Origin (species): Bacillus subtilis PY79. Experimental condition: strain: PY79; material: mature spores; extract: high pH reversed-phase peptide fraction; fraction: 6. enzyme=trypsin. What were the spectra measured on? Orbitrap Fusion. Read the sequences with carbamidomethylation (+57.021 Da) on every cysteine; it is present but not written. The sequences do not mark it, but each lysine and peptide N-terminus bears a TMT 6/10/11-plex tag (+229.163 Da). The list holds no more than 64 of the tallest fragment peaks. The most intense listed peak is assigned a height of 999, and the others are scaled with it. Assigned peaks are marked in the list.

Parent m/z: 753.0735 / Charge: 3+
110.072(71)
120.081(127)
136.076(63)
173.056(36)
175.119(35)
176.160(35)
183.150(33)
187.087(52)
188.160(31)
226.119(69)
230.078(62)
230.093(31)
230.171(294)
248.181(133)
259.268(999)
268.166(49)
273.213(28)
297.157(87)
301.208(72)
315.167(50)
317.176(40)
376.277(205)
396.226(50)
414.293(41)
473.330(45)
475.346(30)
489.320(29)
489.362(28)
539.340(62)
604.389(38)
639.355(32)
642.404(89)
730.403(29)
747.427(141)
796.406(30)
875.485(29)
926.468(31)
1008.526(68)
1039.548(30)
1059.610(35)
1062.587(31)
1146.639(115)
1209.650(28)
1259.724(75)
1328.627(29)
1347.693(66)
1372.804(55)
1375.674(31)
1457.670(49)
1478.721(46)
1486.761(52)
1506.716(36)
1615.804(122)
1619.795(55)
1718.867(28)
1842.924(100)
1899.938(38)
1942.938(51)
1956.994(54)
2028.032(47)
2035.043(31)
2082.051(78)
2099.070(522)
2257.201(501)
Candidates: unassigned
Observed mass: 2256.199 Da